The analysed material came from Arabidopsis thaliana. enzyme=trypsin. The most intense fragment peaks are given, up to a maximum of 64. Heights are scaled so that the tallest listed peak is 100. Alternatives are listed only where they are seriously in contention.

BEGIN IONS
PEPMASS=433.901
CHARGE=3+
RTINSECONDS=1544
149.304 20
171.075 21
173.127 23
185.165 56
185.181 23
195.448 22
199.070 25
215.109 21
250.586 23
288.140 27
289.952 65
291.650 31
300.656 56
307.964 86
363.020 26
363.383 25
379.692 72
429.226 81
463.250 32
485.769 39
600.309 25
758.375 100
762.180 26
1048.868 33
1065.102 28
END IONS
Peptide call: ESILVSAHTSAGK - 90%
Calculated monoisotopic mass: 1298.6830 Da
Share of listed intensity explained: 47%
Cleavages seen: 5 of 12
Peak annotations:
758.375 → y8
429.226 → y9++
379.692 → y8++
300.656 → y6++
485.769 → y10++
463.250 → y5
291.650 → y6-H2O++
600.309 → y6
199.070 → b2-H2O